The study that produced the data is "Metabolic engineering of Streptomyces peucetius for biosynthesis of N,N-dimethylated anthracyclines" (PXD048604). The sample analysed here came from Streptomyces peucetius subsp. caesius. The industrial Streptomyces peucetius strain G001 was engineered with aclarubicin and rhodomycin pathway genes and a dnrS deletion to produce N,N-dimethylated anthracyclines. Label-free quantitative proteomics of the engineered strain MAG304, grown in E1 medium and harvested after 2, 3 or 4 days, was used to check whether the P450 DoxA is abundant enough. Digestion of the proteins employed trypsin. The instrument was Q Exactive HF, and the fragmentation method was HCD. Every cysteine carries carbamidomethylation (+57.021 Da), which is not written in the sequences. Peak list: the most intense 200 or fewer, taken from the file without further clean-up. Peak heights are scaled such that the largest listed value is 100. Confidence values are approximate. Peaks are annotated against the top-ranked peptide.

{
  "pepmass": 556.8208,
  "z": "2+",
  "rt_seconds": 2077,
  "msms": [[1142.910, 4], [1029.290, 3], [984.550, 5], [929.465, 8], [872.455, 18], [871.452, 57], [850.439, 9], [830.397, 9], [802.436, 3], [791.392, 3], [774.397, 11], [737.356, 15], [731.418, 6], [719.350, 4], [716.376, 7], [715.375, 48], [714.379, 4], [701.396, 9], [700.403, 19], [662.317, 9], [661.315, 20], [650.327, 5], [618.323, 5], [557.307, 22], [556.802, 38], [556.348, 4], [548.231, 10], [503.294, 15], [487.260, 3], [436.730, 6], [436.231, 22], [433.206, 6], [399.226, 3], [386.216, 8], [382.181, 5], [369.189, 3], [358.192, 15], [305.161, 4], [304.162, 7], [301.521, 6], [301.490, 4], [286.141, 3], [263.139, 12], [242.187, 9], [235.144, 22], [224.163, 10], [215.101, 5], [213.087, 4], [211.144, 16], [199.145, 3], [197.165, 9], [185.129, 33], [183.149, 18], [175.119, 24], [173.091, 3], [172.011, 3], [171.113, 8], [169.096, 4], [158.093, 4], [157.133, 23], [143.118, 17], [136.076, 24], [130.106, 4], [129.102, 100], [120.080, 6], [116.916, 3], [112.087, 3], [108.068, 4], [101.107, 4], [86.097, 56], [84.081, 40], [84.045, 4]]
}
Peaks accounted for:
| m/z | ion |
|---|---|
| 871.452 | y7 |
| 86.097 | immonium L/I |
| 84.081 | immonium K-NH3 |
| 175.119 | y1 |
| 436.231 | y7++ |
| 661.315 | y5 |
| 872.455 | y7 isotope |
| 774.397 | y6 |
| 548.231 | y4 |
| 242.187 | b2 |
| 662.317 | y5 isotope |
| 304.162 | y2 |
| 433.206 | y3 |
| 436.730 | y7++ isotope |
| 101.107 | a1 |
| 158.093 | y1-NH3 |
| 84.045 | immonium E-H2O |
| 112.087 | immonium R-NH3 |
Sequence: KLPLIDEER (confident)
Mods: none; Monoisotopic mass: 1111.6237 Da; Backbone bonds with an ion: 7 of 8; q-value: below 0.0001; Order not fixed by the main ion series: K1-L2
Looks chimeric with: VYLSYTPGGR, charge 2, m/z 556.79; its peaks: b2 263.139, y4 386.216, y5 487.260, y6 650.327, y7 737.356, y8 850.439